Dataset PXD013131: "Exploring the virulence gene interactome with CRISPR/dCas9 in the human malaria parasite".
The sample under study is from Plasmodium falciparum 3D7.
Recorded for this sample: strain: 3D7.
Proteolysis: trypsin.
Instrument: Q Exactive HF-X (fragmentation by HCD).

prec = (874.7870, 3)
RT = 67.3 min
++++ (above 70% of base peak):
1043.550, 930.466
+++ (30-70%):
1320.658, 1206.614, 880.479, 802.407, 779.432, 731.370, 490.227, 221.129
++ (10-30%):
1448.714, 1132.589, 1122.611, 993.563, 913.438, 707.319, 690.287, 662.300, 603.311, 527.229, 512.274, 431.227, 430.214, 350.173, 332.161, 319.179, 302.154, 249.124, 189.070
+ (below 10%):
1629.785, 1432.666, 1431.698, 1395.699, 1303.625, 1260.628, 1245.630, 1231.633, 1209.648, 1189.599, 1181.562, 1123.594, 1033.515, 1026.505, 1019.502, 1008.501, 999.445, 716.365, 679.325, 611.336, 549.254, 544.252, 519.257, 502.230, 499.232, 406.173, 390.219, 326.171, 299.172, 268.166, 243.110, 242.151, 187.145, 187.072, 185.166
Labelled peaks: 512.274 = y4 | 611.336 = y5 | 779.432 = y7 | 390.219 = y7(2+) | 880.479 = y8 | 993.563 = y9 | 1122.611 = y10 | 1209.648 = y11 | 249.124 = b2 | 350.173 = b3 | 679.325 = b6 | 1033.515 = b9 | 1132.589 = b10 | 1629.785 = b15 | 332.161 = b3-H2O | 431.227 = b4-H2O | 1395.699 = b13-H2O | 221.129 = a2 | 268.166 = int. PAV | 326.171 = int. PEV
Interpretation: TFTVTEKPEVID[-18.0106]ASELTPAVTTYK, tentative, 60%; else TFTVTEKPEVIDAS[-18.0106]ELTPAVTTYK, doubtful, 25%
Source protein: Immunoglobulin G-binding protein G (spg, P06654)
Position in protein: 277-300
Species: Streptococcus sp.